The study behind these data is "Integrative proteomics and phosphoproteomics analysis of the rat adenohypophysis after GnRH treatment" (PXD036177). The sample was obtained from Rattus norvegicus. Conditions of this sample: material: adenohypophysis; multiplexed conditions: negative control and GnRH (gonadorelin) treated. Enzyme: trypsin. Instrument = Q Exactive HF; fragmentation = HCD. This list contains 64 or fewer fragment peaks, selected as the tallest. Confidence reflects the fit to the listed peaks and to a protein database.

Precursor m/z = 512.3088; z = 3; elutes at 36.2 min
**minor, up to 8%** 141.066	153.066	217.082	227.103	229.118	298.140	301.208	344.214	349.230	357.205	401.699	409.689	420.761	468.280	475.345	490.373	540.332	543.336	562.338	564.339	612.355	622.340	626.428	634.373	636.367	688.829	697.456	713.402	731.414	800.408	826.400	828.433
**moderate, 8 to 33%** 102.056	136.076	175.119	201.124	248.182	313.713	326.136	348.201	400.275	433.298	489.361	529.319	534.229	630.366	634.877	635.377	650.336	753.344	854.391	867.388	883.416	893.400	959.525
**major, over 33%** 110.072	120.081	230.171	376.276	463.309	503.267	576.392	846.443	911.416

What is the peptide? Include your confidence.
(tmt)-AVETTDIISK(tmt)
Estimated probability: 99%

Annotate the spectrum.
y1+ (376.276), y2+ (463.309), y3+ (576.392), b1+ (301.208), b2+ (400.275), b3+ (529.319), b4+ (630.366), b5+ (731.414), b6+ (846.443), b7+ (959.525), b4-H2O+ (612.355), b5-H2O+ (713.402), b6-H2O+ (828.433), immonium E (102.056), cleaved tag (230.171)

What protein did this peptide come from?
Serine/threonine-protein phosphatase PGAM5, mitochondrial (Pgam5, Q562B5), residues 152 to 161.

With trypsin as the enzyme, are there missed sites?
Count: 0.

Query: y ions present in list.
y1, y2 and y3.